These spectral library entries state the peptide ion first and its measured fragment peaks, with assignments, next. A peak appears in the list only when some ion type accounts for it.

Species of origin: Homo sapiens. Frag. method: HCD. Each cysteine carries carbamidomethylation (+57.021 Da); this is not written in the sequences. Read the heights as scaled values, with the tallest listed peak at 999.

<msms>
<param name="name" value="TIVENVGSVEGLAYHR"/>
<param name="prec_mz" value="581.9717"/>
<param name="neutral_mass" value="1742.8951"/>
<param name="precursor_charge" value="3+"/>
<productMz>102.055 110.071 136.075 175.119 186.123 187.144 201.123 214.118 215.139 229.118 244.092 343.160 475.239 546.278 659.362 716.382 845.425 944.491 1031.520 1088.546</productMz>
<intensity>70 109 166 171 134 999 108 50 274 124 77 156 79 133 49 221 177 70 75 244</intensity>
<ion>"immonium E" "immonium H" "immonium Y" "y1" "int(NV-CO)" "a2" "int(VE-CO)" "int(NV)" "b2" "int(VE)" "int(EN)" "int(VEN)" "y3" "y4" "y5" "y6" "y7" "y8" "y9" "y10"</ion>
</msms>
Probability: 0.99

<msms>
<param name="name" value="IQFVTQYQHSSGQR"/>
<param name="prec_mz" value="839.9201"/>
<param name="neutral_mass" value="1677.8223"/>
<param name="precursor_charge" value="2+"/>
<productMz>120.081 175.119 219.149 225.124 230.114 242.150 247.144 248.139 276.135 348.192 360.199 375.203 389.218 447.231 534.263 596.279 645.812 654.295 671.322 719.347 774.370 774.866 782.352 799.381 962.444 1073.477 1090.503 1174.528 1191.550 1290.619 1420.665 1437.688</productMz>
<intensity>73 131 113 190 82 999 83 65 81 64 60 72 466 114 317 115 51 47 394 76 59 116 50 329 398 85 333 107 868 336 77 497</intensity>
<ion>"immonium F" "y1" "int(FV-CO)" "b2-NH3" "int(TQ)" "b2" "int(FV)" "int(QF-CO)" "int(QF)" "int(FVT)" "y3" "int(QFV)" "b3" "y4" "y5" "y10²⁺" "y11²⁺" "y6-NH3" "y6" "y12²⁺" "y13-H2O²⁺" "y13-NH3²⁺" "y7-NH3" "y7" "y8" "y9-NH3" "y9" "y10-NH3" "y10" "y11" "y12-NH3" "y12"</ion>
</msms>
Probability: 0.99

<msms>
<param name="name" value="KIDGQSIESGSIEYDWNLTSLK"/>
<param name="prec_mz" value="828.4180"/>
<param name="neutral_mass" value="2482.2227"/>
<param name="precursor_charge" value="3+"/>
<productMz>129.103 130.087 136.076 147.113 159.092 173.129 201.124 243.135 260.197 347.229 448.278 542.772 561.364 675.405 742.413 861.486 871.453 958.481 976.514 1015.509 1084.533 1102.540 1121.569 1139.576 1215.622 1268.616 1344.677</productMz>
<intensity>627 153 428 288 391 264 181 143 157 348 475 193 203 463 324 599 485 160 774 183 697 612 160 999 189 891 217</intensity>
<ion>"y1-H2O" "y1-NH3" "immonium Y" "y1" "immonium W" "int(SI-CO)" "int(SI)" "int(IE)" "y2" "y3" "y4" "b11-H2O²⁺" "y5" "y6" "b7" "y7" "b8" "b9" "y8" "b10" "b11-H2O" "b11" "y9-H2O" "y9" "b12" "y10" "b13"</ion>
</msms>
Probability: 0.99

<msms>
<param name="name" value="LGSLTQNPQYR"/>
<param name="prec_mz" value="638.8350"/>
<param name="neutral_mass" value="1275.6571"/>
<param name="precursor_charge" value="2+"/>
<productMz>171.113 173.128 175.119 201.123 230.113 240.134 258.145 338.182 353.217 359.192 454.266 466.243 544.778 546.272 563.293 582.322 629.831 660.311 677.336 788.365 805.394 889.420 906.442 1019.531 1106.557 1163.576</productMz>
<intensity>170 108 157 63 65 273 334 119 48 63 46 48 105 60 931 49 64 49 635 95 620 44 999 96 81 151</intensity>
<ion>"b2" "int(SL-CO)" "y1" "int(SL)" "int(TQ)" "b3-H2O" "b3" "y2" "b4-H2O" "int(GSLT)" "b5-H2O" "y3" "y9-H2O²⁺" "y4-NH3" "y4" "b6-H2O" "prec-H2O²⁺" "y5-NH3" "y5" "y6-NH3" "y6" "y7-NH3" "y7" "y8" "y9" "y10"</ion>
</msms>
Probability: 0.99

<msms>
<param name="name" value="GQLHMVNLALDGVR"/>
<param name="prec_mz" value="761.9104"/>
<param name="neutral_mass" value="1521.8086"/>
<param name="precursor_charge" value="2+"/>
<productMz>110.072 158.092 169.060 175.119 186.087 223.155 242.149 251.150 269.106 299.171 331.208 382.190 408.235 436.229 446.239 539.273 559.320 567.269 612.826 630.356 638.345 666.336 743.439 840.459 857.483 956.550 1087.591 1224.653 1337.740</productMz>
<intensity>321 47 105 224 292 115 51 182 218 52 999 89 121 220 55 78 93 202 128 254 57 143 133 54 420 677 720 239 52</intensity>
<ion>"immonium H" "a2" "b2-NH3" "y1" "b2" "int(LH-CO)" "int(QL)" "int(LH)" "int(HM)" "b3" "y3" "int(LHM)" "a4" "b4" "y4" "a5" "y5" "b5" "y11²⁺" "y6" "a6" "b6" "y7" "y8-NH3" "y8" "y9" "y10" "y11" "y12"</ion>
</msms>
Probability: 0.99

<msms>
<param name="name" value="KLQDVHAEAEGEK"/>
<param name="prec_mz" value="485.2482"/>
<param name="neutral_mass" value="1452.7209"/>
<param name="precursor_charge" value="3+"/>
<productMz>110.072 129.102 130.086 147.113 201.087 237.134 242.150 244.093 333.177 352.690 357.177 361.203 435.701 461.243 462.215 468.246 479.572 496.761 533.256 542.749 561.287 567.318 584.341 589.795 597.773 598.268 606.777 644.288 654.314 662.298 663.318 721.396 733.336 870.395 1084.488</productMz>
<intensity>499 770 241 282 83 222 109 109 278 117 182 313 491 127 92 201 364 106 288 82 99 101 249 123 221 405 163 84 73 332 498 80 999 246 110</intensity>
<ion>"immonium H" "y1-H2O" "y1-NH3" "y1" "int(AE)" "int(VH)" "int(LQ)" "int(QD)" "y3" "b6-NH3²⁺" "int(LQD)" "b6²⁺" "y8²⁺" "b8²⁺" "y4" "b4-NH3" "prec-NH3³⁺" "b9²⁺" "y5" "y10²⁺" "b10²⁺" "b5-NH3" "b5" "b11²⁺" "y11-H2O²⁺" "y11-NH3²⁺" "y11²⁺" "y6-H2O" "b12²⁺" "y6" "y12²⁺" "b6" "y7" "y8" "y10"</ion>
</msms>
Probability: 0.99